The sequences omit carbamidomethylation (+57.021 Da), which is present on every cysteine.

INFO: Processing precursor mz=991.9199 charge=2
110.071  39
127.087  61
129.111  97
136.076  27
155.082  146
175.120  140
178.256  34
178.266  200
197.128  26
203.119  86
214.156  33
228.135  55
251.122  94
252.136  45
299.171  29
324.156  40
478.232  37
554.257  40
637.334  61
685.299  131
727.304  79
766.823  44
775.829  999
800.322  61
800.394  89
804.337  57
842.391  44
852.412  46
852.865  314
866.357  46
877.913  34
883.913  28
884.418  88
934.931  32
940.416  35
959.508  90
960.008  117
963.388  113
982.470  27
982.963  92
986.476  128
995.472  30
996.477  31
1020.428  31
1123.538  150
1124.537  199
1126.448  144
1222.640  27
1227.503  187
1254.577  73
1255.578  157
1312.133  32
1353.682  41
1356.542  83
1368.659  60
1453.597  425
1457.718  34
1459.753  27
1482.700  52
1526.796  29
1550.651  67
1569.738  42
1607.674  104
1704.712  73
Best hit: FMPGPPETYYDMSYER
Reliability: 0.99
PTMs: none
Formula: C90H123N19O28S2
Error: +1.3 ppm
Explained intensity: 58%
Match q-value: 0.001
Source protein: Probable 4-hydroxyphenylpyruvate dioxygenase protein (RHE_CH01745, Q2K9E6)
Protein positions: 270-285
Order taken from the database: F1-M2, S13-E15
Annotation:
- 175.12: y1 +R
- 554.26: y4 +SYE
- 685.30: y5 +M
- 800.32: y6 +D
- 963.39: y7 +Y
- 1126.45: y8 +Y
- 1227.50: y9 +T
- 1356.54: y10 +E
- 1453.60: y11 +P
- 727.30: y11(2+)
- 1550.65: y12 +P
- 775.83: y12(2+)
- 1607.67: y13 +G
- 804.34: y13(2+)
- 1704.71: y14 +P
- 852.87: y14(2+)
- 766.82: y12-H2O(2+)
- 251.12: a2
- 127.09: int PG-CO
- 155.08: int PG
- 252.14: int PGP
- 324.16: int PPE
- 478.23: int PGPPE
- 136.08: imm Y
Likely also present: LNANSNLMHWYGELYR (2+), giving b2 228.14, b3 299.17, y5 637.33, y6 800.39, y7 986.48, b9 995.47, y8 1123.54, y9 1254.58

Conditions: The sample material stems from Rhizobium etli CFN 42. Recorded for this sample: strain: CFN42; material: free-living cells; setting: free-living culture; time: 6 h growth; medium: minimal medium with ammonium chloride and succinate. The protease used was trypsin. The mass spectrometer used was LTQ, with HCD as the fragmentation method.